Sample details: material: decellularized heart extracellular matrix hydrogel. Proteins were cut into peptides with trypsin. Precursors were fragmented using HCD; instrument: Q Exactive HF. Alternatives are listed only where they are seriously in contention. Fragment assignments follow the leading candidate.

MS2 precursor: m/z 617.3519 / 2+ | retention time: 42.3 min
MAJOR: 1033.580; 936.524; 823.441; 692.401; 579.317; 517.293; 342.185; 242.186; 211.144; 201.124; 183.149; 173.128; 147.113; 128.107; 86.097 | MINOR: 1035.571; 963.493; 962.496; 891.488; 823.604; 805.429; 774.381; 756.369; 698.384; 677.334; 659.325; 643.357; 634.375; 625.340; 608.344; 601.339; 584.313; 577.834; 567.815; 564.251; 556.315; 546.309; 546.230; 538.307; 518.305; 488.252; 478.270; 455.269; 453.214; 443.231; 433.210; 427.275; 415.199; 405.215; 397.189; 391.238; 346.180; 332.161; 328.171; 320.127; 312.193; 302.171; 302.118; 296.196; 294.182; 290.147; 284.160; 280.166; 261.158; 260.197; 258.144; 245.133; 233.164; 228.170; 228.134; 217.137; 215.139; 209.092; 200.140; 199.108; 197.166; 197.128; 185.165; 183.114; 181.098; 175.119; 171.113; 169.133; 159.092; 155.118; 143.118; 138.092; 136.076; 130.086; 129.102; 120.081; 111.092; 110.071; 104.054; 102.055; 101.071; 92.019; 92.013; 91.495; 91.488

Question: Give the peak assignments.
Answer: 147.11: y1; 260.20: y2; 391.24: y3; 478.27: y4; 579.32: y5; 692.40: y6; 823.44: y7; 936.52: y8; 1033.58: y9; 517.29: y9++; 567.82: y10++; 201.12: b2; 129.10: y1-H2O; 130.09: y1-NH3; 242.19: y2-H2O; 805.43: y7-H2O; 183.11: b2-H2O; 280.17: b3-H2O; 173.13: a2; 608.34: parent-H2O++; 171.11: internal TP-CO; 181.10: internal TP-H2O; 183.15: internal PI-CO; 197.13: internal IT-H2O; 199.11: internal TP; 211.14: internal PI; 215.14: internal IT; 217.14: internal IM-CO; 245.13: internal IM; 284.16: internal ITS-H2O; 294.18: internal TPI-H2O; 302.12: internal TSM-H2O; 302.17: internal ITS; 312.19: internal TPI; 320.13: internal TSM; 328.17: internal MIT-H2O; 342.19: internal PIM; 346.18: internal MIT; 433.21: internal MITS; 443.23: internal TPIM; 455.27: internal PIMI; 556.32: internal PIMIT; 86.10: imm(L/I); 104.05: imm(M)

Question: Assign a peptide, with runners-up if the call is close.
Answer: VTPIMITSMLK
Assignment confidence: near certain
Lower-ranked matches: none found

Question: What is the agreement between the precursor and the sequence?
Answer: +1.6 ppm, based on a calculated m/z of 617.3509.

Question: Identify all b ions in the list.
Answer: b2.